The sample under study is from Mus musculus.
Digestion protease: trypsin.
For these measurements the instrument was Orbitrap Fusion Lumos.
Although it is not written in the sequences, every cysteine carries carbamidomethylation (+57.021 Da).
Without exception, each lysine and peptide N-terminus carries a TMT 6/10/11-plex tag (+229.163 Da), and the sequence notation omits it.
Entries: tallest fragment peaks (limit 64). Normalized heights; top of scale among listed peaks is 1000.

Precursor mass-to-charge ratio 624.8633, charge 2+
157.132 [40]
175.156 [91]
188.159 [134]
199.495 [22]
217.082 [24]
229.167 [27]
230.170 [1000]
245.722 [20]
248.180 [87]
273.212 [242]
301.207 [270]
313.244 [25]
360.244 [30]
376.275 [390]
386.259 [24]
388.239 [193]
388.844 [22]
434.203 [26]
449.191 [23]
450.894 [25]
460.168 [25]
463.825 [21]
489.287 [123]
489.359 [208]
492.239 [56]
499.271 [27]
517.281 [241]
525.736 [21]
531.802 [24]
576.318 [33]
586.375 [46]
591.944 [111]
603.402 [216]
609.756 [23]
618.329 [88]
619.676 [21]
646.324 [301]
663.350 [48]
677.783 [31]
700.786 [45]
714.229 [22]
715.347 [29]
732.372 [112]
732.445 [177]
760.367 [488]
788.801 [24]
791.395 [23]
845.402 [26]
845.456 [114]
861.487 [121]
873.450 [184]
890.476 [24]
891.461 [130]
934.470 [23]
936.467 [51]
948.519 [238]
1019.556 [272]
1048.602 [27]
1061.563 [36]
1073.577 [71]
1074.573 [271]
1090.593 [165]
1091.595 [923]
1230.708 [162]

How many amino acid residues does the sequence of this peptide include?
Residue count: 7.

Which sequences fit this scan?
ASEENLK 99%

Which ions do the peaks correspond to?
217.082: int SE, 230.170: tag ion, 273.212: a1+, 301.207: b1+, 360.244: a2+, 376.275: y1+, 388.239: b2+, 460.168: int SEEN, 489.287: a3+, 489.359: y2+, 499.271: b3-H2O+, 517.281: b3+, 586.375: y3-NH3+, 603.402: y3+, 618.329: a4+, 646.324: b4+, 732.372: a5+, 732.445: y4+, 760.367: b5+, 845.456: a6+, 861.487: y5+, 873.450: b6+, 948.519: y6+

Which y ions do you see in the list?
y1, y2, y3, y4, y5 and y6.

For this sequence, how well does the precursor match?
Calculated m/z: 624.8636; error: -0.5 ppm.

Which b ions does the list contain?
b1, b2, b3, b4, b5 and b6.